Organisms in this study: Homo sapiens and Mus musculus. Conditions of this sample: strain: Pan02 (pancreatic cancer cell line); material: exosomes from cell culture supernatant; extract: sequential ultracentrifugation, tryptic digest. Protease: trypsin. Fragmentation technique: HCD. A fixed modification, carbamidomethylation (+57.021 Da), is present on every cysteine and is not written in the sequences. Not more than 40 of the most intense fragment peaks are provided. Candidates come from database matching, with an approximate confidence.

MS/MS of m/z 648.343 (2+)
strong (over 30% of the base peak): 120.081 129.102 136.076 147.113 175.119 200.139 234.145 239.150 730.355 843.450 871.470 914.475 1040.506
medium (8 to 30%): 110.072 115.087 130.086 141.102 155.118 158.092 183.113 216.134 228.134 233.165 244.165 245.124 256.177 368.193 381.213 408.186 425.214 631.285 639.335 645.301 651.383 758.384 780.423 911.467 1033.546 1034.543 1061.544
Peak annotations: {"175.119": "y1 +R", "425.214": "y3 +YS", "651.383": "y5 +LI", "780.423": "y6 +E", "911.467": "y7 +M", "1040.506": "y8 +E", "256.177": "b2 +VR", "645.301": "b5 +EME", "758.384": "b6 +L", "871.470": "b7 +I", "158.092": "y1-NH3", "245.124": "y2-NH3", "408.186": "y3-NH3", "239.150": "b2-NH3", "368.193": "b3-NH3", "639.335": "p-H2O²⁺", "136.076": "immonium Y"}
Best match: VREMELIYSR
Confidence: 99%
Modifications: none | Elemental formula: C56H94N16O17S | Monoisotopic mass: 1294.6704 Da | Share of listed intensity explained: 40% | Backbone bonds with an ion: 7 of 9 | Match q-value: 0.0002 | Protein's organism: Mus musculus